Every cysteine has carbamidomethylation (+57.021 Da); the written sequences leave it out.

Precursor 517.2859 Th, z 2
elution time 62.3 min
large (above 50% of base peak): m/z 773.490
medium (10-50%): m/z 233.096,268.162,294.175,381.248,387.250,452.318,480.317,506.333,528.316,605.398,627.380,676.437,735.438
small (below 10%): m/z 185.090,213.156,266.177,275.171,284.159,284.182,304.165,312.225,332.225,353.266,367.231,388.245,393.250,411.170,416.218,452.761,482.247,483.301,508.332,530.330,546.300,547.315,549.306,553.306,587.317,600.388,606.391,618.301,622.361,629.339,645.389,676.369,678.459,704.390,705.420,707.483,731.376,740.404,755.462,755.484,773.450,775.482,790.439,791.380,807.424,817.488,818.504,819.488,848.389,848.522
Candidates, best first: {"EMPAVLVFK": "near certain, 99%"}
Monoisotopic mass: 1032.5678 Da
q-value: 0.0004
Taxon: Homo sapiens
Precursor neutral mass: 1032.557 Da
Peaks accounted for:
mz,ion
233.096,a2
312.225,int VLV
381.248,int PAVL
387.250,y7 2+
393.250,y3
411.170,b4-H2O
452.761,y8 2+
480.317,int PAVLV
506.333,y4
605.398,y5
676.437,y6
740.404,b7
773.490,y7

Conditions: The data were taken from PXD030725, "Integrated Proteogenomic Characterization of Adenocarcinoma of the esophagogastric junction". The analysed material came from Homo sapiens. The sample: material: esophagogastric junction tissue. Digestion protease: trypsin. Run on autoflex.